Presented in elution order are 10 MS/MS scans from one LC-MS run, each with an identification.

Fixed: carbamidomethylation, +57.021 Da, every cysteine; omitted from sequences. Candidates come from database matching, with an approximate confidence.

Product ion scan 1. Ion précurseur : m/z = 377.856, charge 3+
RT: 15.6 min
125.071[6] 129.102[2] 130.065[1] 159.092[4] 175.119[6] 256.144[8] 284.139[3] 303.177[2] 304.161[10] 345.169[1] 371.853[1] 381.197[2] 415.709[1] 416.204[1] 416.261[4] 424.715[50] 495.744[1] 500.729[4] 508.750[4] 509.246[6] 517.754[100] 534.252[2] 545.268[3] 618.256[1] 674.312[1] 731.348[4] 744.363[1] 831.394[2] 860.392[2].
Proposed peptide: PWSARTEER (prob. 99%)
Bond coverage: 6 of 8
Peak annotations: 517.754 -> y8^2+, 424.715 -> y7^2+, 304.161 -> y2, 256.144 -> a2, 175.119 -> y1, 509.246 -> y8-17^2+, 159.092 -> imm W, 508.750 -> y8-18^2+, 284.139 -> b2, 534.252 -> y4, 381.197 -> y6^2+, 831.394 -> y7-17, 371.853 -> precursor-18^3+, 744.363 -> y6-17, 416.204 -> y7-17^2+, 415.709 -> y7-18^2+

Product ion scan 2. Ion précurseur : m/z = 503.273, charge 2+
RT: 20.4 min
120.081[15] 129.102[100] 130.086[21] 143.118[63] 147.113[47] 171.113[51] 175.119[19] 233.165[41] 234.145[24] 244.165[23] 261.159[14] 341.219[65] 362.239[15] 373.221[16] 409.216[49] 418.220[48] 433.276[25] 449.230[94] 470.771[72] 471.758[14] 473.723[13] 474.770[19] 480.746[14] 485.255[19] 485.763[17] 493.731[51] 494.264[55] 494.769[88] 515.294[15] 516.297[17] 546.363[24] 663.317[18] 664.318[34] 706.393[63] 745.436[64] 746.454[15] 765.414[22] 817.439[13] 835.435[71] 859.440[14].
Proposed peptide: GLECLAKSK (prob. 99%)
Bond coverage: 8 of 8
Peak annotations: 129.102 -> y1-18, 494.769 -> precursor-17^2+, 835.435 -> y7, 706.393 -> y6, 143.118 -> a2, 494.264 -> precursor-18^2+, 171.113 -> b2, 409.216 -> y7-18^2+, 418.220 -> y7^2+, 147.113 -> y1, 433.276 -> y4, 234.145 -> y2, 546.363 -> y5, 130.086 -> y1-17, 474.770 -> y8^2+, 362.239 -> y3, 859.440 -> b8, 817.439 -> y7-18

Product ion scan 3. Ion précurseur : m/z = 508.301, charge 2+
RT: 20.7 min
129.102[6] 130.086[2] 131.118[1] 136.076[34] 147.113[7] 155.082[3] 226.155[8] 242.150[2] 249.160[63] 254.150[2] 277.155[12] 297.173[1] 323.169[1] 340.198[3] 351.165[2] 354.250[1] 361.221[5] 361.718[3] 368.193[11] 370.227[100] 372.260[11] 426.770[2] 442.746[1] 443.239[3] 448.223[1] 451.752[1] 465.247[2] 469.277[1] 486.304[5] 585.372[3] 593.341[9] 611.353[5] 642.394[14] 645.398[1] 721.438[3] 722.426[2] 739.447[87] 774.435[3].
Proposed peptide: YLPGVNPKK (prob. 99%)
Bond coverage: 7 of 8
Peak annotations: 370.227 -> y7^2+, 739.447 -> y7, 249.160 -> a2, 136.076 -> imm Y, 642.394 -> y6, 277.155 -> b2, 368.193 -> internal PGVN, 372.260 -> y3, 593.341 -> internal PGVNPK, 226.155 -> internal PK, 147.113 -> y1, 129.102 -> y1-18, 486.304 -> y4, 585.372 -> y5, 155.082 -> internal PG, 340.198 -> internal NPK, 361.718 -> y7-17^2+, 130.086 -> y1-17, 254.150 -> internal PGV, 722.426 -> y7-17, 465.247 -> internal PGVNP, 426.770 -> y8^2+, 469.277 -> y4-17, 354.250 -> y3-18

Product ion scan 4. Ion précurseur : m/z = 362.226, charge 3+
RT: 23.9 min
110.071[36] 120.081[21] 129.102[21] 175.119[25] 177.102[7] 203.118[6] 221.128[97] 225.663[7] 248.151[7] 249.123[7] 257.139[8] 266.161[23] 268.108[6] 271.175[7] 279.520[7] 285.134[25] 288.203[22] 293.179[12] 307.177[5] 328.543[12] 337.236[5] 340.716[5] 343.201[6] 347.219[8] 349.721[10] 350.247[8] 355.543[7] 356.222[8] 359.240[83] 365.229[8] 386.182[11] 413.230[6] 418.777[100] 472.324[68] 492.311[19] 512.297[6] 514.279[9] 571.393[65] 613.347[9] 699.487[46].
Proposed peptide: TFHKVLALR (prob. 99%)
Bond coverage: 8 of 8
Peak annotations: 418.777 -> y7^2+, 221.128 -> a2, 359.240 -> y3, 472.324 -> y4, 571.393 -> y5, 699.487 -> y6, 110.071 -> imm H, 285.134 -> internal FH, 175.119 -> y1, 266.161 -> internal HK, 288.203 -> y2, 120.081 -> imm F, 492.311 -> y8^2+, 328.543 -> y8^3+, 386.182 -> b3, 514.279 -> b4, 613.347 -> b5, 365.229 -> internal HKV, 350.247 -> y6^2+, 356.222 -> precursor-18^3+, 257.139 -> internal FH-28, 279.520 -> y7^3+, 271.175 -> y2-17, 249.123 -> b2, 413.230 -> internal FHK, 512.297 -> internal FHKV, 307.177 -> b5^2+

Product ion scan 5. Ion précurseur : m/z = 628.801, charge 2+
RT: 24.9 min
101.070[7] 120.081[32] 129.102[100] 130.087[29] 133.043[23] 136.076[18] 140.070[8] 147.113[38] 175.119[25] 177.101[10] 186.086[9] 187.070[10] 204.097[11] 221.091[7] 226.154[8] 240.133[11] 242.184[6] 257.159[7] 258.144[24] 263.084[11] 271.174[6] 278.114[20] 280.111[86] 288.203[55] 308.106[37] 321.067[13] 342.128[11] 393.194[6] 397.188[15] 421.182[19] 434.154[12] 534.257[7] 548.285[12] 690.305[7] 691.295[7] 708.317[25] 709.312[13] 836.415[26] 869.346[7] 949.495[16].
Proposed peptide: CFIKCCLQK (prob. 99%)
Bond coverage: 6 of 8
Peak annotations: 129.102 -> y1-18, 280.111 -> a2, 147.113 -> y1, 308.106 -> b2, 120.081 -> imm F, 130.087 -> y1-17, 836.415 -> y6, 708.317 -> y5, 258.144 -> y2-17, 133.043 -> a1, 949.495 -> y7, 321.067 -> internal CC, 709.312 -> b5, 434.154 -> internal CCL, 548.285 -> y4, 869.346 -> b6, 101.070 -> imm Q, 257.159 -> y2-18, 242.184 -> internal IK, 393.194 -> a3

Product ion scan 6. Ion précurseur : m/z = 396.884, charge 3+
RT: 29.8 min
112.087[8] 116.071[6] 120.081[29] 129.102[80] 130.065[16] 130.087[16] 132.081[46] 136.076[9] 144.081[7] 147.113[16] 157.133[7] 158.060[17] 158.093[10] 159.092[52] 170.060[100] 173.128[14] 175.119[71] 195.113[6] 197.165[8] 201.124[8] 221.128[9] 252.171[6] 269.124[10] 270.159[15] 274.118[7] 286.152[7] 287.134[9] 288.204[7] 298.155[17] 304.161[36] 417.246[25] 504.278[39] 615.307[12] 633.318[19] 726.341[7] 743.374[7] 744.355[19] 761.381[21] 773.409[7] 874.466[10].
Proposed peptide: WKIQESIER (prob. 99%)
Bond coverage: 7 of 8
Peak annotations: 175.119 -> y1, 159.092 -> imm W, 504.278 -> y4, 304.161 -> y2, 417.246 -> y3, 761.381 -> y6, 633.318 -> y5, 744.355 -> y6-17, 298.155 -> b2-17, 173.128 -> internal SI-28, 615.307 -> y5-18, 158.093 -> b2^2+, 874.466 -> y7, 287.134 -> y2-17, 201.124 -> internal SI, 112.087 -> imm R-17, 286.152 -> y2-18, 743.374 -> y6-18

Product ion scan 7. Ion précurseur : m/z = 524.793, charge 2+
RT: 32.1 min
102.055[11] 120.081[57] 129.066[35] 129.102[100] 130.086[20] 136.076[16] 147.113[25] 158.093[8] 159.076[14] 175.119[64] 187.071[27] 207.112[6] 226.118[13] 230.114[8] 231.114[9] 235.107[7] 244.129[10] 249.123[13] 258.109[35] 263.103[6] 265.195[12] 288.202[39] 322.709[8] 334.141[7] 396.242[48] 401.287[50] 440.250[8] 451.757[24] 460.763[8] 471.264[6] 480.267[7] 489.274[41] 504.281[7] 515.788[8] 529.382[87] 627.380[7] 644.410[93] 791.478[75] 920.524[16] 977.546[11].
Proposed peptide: AGEFDKIIR (prob. 99%)
Bond coverage: 8 of 8
Peak annotations: 644.410 -> y5, 529.382 -> y4, 791.478 -> y6, 175.119 -> y1, 120.081 -> imm F, 401.287 -> y3, 396.242 -> y6^2+, 489.274 -> y8^2+, 288.202 -> y2, 129.066 -> b2, 258.109 -> b3, 187.071 -> internal GE, 451.757 -> y7-18^2+, 920.524 -> y7, 159.076 -> internal GE-28, 265.195 -> y4^2+, 977.546 -> y8, 102.055 -> imm E, 244.129 -> internal DK, 230.114 -> a3, 460.763 -> y7^2+, 158.093 -> y1-17, 322.709 -> y5^2+, 515.788 -> precursor-18^2+, 235.107 -> internal FD-28, 504.281 -> internal FDKI, 480.267 -> y8-18^2+, 627.380 -> y5-17, 334.141 -> internal GEF, 263.103 -> internal FD

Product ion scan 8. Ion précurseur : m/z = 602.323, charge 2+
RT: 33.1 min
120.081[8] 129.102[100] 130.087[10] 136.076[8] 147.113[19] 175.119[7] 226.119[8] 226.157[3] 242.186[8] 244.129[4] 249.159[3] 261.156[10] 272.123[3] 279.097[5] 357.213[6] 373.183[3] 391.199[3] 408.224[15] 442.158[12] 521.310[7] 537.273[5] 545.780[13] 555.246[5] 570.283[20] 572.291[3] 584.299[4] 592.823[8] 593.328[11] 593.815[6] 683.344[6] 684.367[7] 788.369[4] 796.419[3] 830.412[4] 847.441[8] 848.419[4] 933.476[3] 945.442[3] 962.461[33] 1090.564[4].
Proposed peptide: LKDYYIFNK (prob. 99%)
Bond coverage: 8 of 8
Peak annotations: 129.102 -> y1-18, 962.461 -> y7, 147.113 -> y1, 408.224 -> y3, 545.780 -> y8^2+, 442.158 -> internal DYY, 593.328 -> precursor-18^2+, 130.087 -> y1-17, 261.156 -> y2, 847.441 -> y6, 136.076 -> imm Y, 120.081 -> imm F, 242.186 -> b2, 684.367 -> y5, 521.310 -> y4, 357.213 -> b3, 593.815 -> precursor-17^2+, 683.344 -> b5, 555.246 -> internal DYYI, 279.097 -> internal DY, 537.273 -> y8-17^2+, 244.129 -> y2-17, 1090.564 -> y8, 830.412 -> y6-17, 945.442 -> y7-17, 391.199 -> y3-17, 796.419 -> b6

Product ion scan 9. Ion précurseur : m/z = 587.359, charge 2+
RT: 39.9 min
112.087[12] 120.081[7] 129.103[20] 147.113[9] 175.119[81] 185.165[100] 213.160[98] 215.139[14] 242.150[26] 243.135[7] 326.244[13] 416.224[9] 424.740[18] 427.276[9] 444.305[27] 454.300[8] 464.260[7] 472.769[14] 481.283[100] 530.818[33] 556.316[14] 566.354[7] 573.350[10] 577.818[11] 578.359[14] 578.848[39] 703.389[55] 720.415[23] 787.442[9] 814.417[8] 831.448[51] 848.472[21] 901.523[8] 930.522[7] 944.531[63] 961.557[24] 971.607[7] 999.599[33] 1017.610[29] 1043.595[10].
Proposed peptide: LVLQFELRR (prob. 99%)
Bond coverage: 7 of 8
Peak annotations: 481.283 -> y7^2+, 185.165 -> a2, 213.160 -> b2, 175.119 -> y1, 944.531 -> y7-17, 703.389 -> y5-17, 831.448 -> y6-17, 578.848 -> precursor-17^2+, 999.599 -> b8, 530.818 -> y8^2+, 444.305 -> y3, 242.150 -> internal LQ, 961.557 -> y7, 720.415 -> y5, 848.472 -> y6, 424.740 -> y6^2+, 215.139 -> internal EL-28, 556.316 -> y4-17, 578.359 -> precursor-18^2+, 472.769 -> y7-17^2+, 326.244 -> b3, 112.087 -> imm R-17, 1043.595 -> y8-17, 573.350 -> y4, 427.276 -> y3-17, 416.224 -> y6-17^2+, 454.300 -> b4, 243.135 -> internal EL, 971.607 -> a8, 120.081 -> imm F

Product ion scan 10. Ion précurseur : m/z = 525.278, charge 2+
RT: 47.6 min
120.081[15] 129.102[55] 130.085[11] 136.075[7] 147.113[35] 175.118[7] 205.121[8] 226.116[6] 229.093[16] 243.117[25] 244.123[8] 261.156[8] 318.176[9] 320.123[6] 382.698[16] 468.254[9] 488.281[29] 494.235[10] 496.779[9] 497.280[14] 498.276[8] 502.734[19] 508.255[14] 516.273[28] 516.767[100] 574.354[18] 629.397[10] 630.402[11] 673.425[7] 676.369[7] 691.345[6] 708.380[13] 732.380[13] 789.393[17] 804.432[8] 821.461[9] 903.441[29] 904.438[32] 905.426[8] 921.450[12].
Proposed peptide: NNIRYAGNK (prob. 99%)
Bond coverage: 7 of 8
Peak annotations: 516.767 -> precursor-17^2+, 129.102 -> y1-18, 147.113 -> y1, 904.438 -> b8 isotope, 903.441 -> b8, 516.273 -> precursor-18^2+, 789.393 -> b7, 229.093 -> b2, 708.380 -> y6, 732.380 -> b6, 130.085 -> y1-17, 318.176 -> y3, 468.254 -> y8^2+, 821.461 -> y7, 804.432 -> y7-17, 261.156 -> y2, 498.276 -> b4, 136.075 -> imm Y, 691.345 -> y6-17

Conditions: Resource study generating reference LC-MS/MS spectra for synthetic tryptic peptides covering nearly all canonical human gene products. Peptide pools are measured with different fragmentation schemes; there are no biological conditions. Conditions of this sample: run type: standard. MS/MS fragmentation: HCD. Material: synthetic peptides.